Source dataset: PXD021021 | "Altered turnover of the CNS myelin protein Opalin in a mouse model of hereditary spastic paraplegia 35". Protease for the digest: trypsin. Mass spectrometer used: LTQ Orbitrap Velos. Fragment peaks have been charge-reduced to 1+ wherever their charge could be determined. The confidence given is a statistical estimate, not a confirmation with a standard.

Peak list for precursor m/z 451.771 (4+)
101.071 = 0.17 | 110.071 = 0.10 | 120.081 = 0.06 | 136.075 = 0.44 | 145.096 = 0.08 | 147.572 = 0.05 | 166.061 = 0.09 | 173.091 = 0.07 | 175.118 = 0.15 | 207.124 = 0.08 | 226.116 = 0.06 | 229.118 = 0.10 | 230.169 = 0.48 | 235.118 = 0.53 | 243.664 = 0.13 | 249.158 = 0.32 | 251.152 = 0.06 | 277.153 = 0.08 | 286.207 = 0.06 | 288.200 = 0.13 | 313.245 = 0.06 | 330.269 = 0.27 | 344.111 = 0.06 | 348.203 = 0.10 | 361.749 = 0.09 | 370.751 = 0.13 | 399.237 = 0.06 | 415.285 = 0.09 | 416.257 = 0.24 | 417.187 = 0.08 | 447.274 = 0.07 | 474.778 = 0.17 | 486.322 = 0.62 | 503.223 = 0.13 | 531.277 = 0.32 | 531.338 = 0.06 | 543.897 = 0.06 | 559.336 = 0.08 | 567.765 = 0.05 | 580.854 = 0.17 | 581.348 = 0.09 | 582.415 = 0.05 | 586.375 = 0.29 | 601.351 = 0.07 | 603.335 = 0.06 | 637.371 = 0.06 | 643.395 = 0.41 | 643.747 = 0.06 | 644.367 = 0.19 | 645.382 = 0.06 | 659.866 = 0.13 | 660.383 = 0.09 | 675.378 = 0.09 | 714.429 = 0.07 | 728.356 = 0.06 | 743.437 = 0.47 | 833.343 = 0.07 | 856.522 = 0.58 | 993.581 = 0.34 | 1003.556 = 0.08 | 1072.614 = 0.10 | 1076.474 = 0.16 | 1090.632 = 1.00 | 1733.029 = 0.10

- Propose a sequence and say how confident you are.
  AGK(tmt)LDPHLVLDQLR 99%

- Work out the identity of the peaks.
  101.071: a2; 110.071: imm. H; 175.118: y1; 207.124: PH-CO internal; 229.118: LD internal; 230.169: tag ion; 235.118: PH internal; 243.664: b3++; 288.200: y2; 348.203: PHL internal; 399.237: y3-NH3; 415.285: GK(tmt) internal; 416.257: y3; 447.274: prec-H2O++++; 474.778: b7++; 486.322: b3; 559.336: y12+++; 580.854: b9++; 586.375: K(tmt)LD internal; 603.335: y10++; 643.395: GK(tmt)LD internal; 644.367: y5; 659.866: y11++; 675.378: PHLVLD internal; 714.429: b5; 743.437: y6; 856.522: y7; 993.581: y8; 1072.614: y9-H2O; 1090.632: y9; 1733.029: y13